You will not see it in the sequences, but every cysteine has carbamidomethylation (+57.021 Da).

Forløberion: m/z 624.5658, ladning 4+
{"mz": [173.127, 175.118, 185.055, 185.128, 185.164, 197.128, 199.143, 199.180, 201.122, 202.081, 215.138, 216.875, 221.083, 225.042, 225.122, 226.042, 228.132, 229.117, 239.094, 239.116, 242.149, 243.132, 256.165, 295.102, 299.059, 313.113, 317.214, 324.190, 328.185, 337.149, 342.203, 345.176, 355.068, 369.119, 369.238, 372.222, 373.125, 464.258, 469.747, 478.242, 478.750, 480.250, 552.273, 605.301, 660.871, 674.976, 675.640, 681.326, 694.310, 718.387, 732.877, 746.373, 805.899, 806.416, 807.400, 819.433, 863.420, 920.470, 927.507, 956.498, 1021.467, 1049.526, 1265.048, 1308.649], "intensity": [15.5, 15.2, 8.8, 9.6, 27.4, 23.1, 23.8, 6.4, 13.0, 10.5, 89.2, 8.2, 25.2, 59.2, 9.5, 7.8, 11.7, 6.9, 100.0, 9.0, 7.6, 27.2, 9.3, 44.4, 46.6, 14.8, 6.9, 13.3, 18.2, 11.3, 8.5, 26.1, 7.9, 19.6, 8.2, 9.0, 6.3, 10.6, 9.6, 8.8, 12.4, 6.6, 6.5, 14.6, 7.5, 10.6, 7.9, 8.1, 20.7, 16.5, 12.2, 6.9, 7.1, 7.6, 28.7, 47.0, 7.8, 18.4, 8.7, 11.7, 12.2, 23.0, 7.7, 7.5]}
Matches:
  ELVLSNNDFHEAGIHTLCQGLK | 0.90
PTMs: only the fixed ones
Monoisotopic mass: 2494.2275 Da
Intensity explained: 27%
Bonds covered: 9 of 21
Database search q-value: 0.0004
Source protein: Ribonuclease inhibitor (Rnh1, P29315)
Taxon: Rattus norvegicus
Residues whose order the peaks leave open: E1-L2, L4-N7, F9-I14, C18-Q19, G20-K22
Peak annotations:
a2 215.14
b2-H2O 225.12
internal AGI 242.15
b2 243.13
y3 317.21
b3-H2O 324.19
b3 342.20
y8-H2O 2+ 469.75
y8 2+ 478.75
y5 605.30
y6 718.39
y14 2+ 805.90
y7 819.43
y15 2+ 863.42
y8 956.50
y12-H2O 1308.65

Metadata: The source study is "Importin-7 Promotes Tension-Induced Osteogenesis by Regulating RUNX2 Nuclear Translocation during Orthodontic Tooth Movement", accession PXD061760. Source organism: Rattus norvegicus. Sample details: material: bone marrow mesenchymal stem cells (lysate); pull-down: anti-IPO7 antibody; extract: immunoprecipitate. Proteins were digested with trypsin. Instrument = Q Exactive. Charge deconvolution was applied to those fragments whose charge was readable.